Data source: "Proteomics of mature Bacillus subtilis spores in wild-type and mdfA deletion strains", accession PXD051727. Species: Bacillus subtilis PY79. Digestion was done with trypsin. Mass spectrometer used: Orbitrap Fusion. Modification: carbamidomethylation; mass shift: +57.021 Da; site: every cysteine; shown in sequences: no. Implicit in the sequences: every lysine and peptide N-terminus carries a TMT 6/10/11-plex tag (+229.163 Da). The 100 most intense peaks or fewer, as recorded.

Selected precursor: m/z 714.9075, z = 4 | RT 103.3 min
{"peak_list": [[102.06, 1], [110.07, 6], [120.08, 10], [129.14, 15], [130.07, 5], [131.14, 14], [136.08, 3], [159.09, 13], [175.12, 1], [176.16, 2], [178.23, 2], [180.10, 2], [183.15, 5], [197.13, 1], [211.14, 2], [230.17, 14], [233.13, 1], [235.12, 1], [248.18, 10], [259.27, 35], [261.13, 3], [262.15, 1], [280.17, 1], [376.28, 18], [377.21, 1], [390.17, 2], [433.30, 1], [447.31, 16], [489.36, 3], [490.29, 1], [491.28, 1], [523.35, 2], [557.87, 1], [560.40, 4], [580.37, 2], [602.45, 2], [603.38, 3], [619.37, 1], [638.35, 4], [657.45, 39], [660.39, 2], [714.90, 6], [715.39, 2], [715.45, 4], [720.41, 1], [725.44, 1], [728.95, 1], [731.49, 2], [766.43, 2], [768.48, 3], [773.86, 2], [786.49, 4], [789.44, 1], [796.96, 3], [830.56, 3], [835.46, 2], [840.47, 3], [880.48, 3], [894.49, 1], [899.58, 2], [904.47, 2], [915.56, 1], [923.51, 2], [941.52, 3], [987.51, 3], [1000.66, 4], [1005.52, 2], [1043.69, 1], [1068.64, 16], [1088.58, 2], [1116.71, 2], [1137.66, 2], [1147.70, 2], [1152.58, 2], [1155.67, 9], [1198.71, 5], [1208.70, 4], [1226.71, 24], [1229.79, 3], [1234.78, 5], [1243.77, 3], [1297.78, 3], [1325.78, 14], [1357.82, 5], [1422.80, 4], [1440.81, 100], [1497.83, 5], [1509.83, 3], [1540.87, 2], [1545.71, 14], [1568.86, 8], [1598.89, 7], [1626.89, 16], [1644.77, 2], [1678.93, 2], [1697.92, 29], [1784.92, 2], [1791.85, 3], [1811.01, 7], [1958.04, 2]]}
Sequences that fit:
1. RVAILGGGDSAVDWALM(+15.99)LEPIAK (very high, 99%)
PTMs: oxidation on M17
Molecular formula: C123[13C]8H216N30[15N]2O36S
Calculated monoisotopic mass: 2855.5985 Da
Bond coverage: 14 of 22
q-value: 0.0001
Protein match: Ferredoxin--NADP reductase 2 (yumC, O05268)
Position in protein: 156-178
Organism: Bacillus subtilis
Observed mass: 2855.601 Da
Residues the ladder does not order: R1-D9
Labelled peaks:
1440.81 → b13+
657.45 → y4+
1697.92 → b15+
1226.71 → b11+
376.28 → y1+
1068.64 → b9+
1626.89 → b14+
447.31 → y2+
129.14 → reporter ion
131.14 → reporter ion
1325.78 → b12+
230.17 → intact tag
159.09 → imm. W
1155.67 → b10+
1598.89 → a14+
1811.01 → b16+
183.15 → PI-CO internal
1198.71 → a11+
560.40 → y3+
786.49 → y5+
1422.80 → b13-H2O+
1208.70 → b11-H2O+
1297.78 → a12+
261.13 → LM(+15.99) internal
768.48 → y5-H2O+
1958.04 → b17+
899.58 → y6+
390.17 → M(+15.99)LE internal
766.43 → y11++
211.14 → PI internal
1137.66 → b10-H2O+
102.06 → imm. E
233.13 → LM(+15.99)-CO internal